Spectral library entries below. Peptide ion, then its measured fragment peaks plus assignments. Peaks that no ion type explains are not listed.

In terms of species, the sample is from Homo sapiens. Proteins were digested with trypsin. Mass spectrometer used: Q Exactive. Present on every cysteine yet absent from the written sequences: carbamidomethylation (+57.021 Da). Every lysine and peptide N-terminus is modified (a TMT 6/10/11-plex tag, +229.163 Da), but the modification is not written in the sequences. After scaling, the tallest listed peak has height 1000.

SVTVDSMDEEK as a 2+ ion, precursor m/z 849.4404
230.170=1000 <cleaved tag>;289.207=134 <a1>;317.201=195 <b1>;376.275=362 <y1>
388.275=83 <a2>;416.270=165 <b2>;499.309=44 <b3-H2O>;505.316=48 <y2>
517.316=181 <b3>;598.378=39 <b4-H2O>;634.360=138 <y3>;731.412=198 <b5>
818.441=50 <b6>;967.461=90 <y6>;1064.512=60 <b8>;1082.480=60 <y7>
ID confidence: confident, 99%

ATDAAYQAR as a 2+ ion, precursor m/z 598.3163
112.087=139 <Imm-R-NH3>;136.075=741 <Imm-Y>;158.092=327 <y1-NH3>;175.119=803 <y1>
230.170=1000 <cleaved tag>;273.212=180 <a1>;292.128=212 <int. YQ>;301.206=195 <b1>
517.281=578 <b3>;588.317=603 <b4>;631.360=164 <a5>;659.354=887 <b5>
679.350=768 <y6>;822.417=291 <b6>
ID confidence: confident, 99%

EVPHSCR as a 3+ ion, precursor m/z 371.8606
110.071=1000 <Imm-H>;112.087=50 <Imm-R-NH3>;158.092=137 <y1-NH3>;175.119=341 <y1>
225.098=51 <int. HS>;230.170=457 <cleaved tag>;235.119=78 <int. PH>;248.070=68 <int. SC>
280.124=45 <y4^2>;318.123=45 <y2-NH3>;331.217=262 <a1>;335.149=48 <y2>
359.212=885 <b1>;405.154=42 <y3-NH3>;422.181=304 <y3>;430.285=204 <a2>
458.281=560 <b2>;559.240=134 <y4>;656.291=62 <y5>
ID confidence: confident, 99%

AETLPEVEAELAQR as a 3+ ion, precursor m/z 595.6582
175.119=588 <y1>;199.107=378 <int. PE-CO>;200.102=165 <int. AQ>;201.086=143 <int. EA>
227.102=518 <int. PE>;230.170=609 <cleaved tag>;286.150=173 <y2-NH3>;301.207=276 <b1>
374.214=292 <y3>;402.255=138 <a2>;430.249=549 <b2>;487.299=312 <y4>
503.302=275 <a3>;513.286=275 <b3-H2O>;531.296=1000 <b3>;616.340=214 <y5>
616.387=318 <a4>;626.371=214 <b4-H2O>;644.379=888 <b4>;687.375=424 <y6>
816.417=417 <y7>;870.474=498 <b6>;915.488=152 <y8>
ID confidence: confident, 99%

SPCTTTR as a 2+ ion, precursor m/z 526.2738
112.087=138 <Imm-R-NH3>;158.092=295 <y1-NH3>;175.119=663 <y1>;230.096=209 <int. PC-CO>
230.170=1000 <cleaved tag>;258.090=339 <int. PC>;259.140=189 <y2-NH3>;276.166=99 <y2>
289.207=387 <a1>;317.202=660 <b1>;341.128=82 <int. PCT-H2O>;359.138=155 <int. PCT>
546.290=160 <a3>;574.286=325 <b3>;638.292=134 <y5>;647.339=133 <a4>
657.326=85 <b4-H2O>;675.334=219 <b4>;718.318=177 <y6-NH3>;735.345=457 <y6>
748.387=89 <a5>;776.380=95 <b5>
ID confidence: confident, 99%

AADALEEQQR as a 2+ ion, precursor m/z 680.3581
112.087=150 <Imm-R-NH3>;158.092=347 <y1-NH3>;175.119=1000 <y1>;230.170=652 <cleaved tag>
240.098=90 <int. EQ-H2O>;258.108=93 <int. EQ>;273.212=121 <a1>;286.151=91 <y2-NH3>
301.207=153 <b1>;372.244=81 <b2>;431.236=135 <y3>;487.271=534 <b3>
558.308=412 <b4>;560.278=129 <y4>;671.393=225 <b5>;800.435=224 <b6>
873.441=387 <y7>;929.479=86 <b7>;1059.503=87 <y9>
ID confidence: confident, 99%